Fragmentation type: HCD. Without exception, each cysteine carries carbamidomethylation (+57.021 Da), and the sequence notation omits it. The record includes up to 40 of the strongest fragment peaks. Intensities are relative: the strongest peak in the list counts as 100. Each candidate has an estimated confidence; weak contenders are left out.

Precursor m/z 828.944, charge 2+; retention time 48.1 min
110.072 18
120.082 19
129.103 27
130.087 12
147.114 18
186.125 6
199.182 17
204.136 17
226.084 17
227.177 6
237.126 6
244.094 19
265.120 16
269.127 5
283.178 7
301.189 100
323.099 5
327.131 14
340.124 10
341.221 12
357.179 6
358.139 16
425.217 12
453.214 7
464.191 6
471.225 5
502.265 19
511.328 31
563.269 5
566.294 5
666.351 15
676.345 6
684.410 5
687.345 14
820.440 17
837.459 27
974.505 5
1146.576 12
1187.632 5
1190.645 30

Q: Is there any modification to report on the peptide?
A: Modifications to report: none.

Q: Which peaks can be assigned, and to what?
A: 147.11 is y1+ +K, 204.14 is y2+ +G, 301.19 is y3+ +P, 511.33 is y5+ +PL, 837.46 is y8+ +PND, 974.51 is y9+ +H, 244.09 is b2+ +EN, 358.14 is b3+ +N, 471.23 is b4+ +I, 820.44 is b7+ +IVH, 1146.58 is b10+ +PND, 129.10 is y1-H2O+, 130.09 is y1-NH3+, 186.13 is y2-H2O+, 283.18 is y3-H2O+, 226.08 is b2-H2O+, 340.12 is b3-H2O+, 453.21 is b4-H2O+, 566.29 is b5-H2O+, 666.35 is b6-NH3+, 199.18 is internal II-CO, 227.18 is internal II, 327.13 is internal PND, 341.22 is internal NII, 464.19 is internal HPND, 110.07 is Imm-H

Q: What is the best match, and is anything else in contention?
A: ENNIIVHPNDPLPGK
Posterior probability: 99%